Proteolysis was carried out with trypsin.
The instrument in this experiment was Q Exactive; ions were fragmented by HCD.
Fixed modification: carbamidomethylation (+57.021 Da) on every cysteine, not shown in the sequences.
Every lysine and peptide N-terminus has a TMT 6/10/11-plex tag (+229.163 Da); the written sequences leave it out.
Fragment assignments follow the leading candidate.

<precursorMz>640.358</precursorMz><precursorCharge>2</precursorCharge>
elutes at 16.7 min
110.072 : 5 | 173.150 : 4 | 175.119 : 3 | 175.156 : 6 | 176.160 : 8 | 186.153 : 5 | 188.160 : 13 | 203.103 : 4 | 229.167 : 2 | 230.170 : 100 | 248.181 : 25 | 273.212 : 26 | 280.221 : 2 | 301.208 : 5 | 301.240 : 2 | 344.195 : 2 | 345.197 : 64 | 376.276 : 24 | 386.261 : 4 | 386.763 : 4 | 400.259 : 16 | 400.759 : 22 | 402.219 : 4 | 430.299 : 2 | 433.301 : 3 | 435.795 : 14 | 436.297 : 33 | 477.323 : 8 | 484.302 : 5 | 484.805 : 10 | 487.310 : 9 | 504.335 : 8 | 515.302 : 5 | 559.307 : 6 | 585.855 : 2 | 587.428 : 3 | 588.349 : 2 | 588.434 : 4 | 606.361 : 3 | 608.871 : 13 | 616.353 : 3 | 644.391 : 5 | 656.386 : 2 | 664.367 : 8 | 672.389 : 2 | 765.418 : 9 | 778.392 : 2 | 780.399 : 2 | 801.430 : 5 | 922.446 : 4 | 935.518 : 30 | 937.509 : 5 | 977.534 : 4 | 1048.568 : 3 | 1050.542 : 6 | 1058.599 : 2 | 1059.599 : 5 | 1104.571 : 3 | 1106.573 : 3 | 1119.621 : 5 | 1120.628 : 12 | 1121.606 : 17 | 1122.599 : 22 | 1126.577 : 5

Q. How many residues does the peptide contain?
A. Residue count: 7.

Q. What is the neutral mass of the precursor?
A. 1278.701 Da. Working: subtract the proton mass 1.00728 from the m/z, then multiply by 2.

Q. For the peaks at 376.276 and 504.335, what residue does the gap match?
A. The peaks are 128.059 apart, matching glutamine (Q) with residue mass 128.059.

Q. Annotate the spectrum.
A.
ion	m/z
y1	376.276
y2	504.335
y3	664.367
y4	765.418
y6	935.518
b1	345.197
b2	402.219
b3	515.302
b4	616.353
a3	487.310
intact tag	230.170

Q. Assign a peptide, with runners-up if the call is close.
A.
1. N[+0.9840]GITCQK	0.99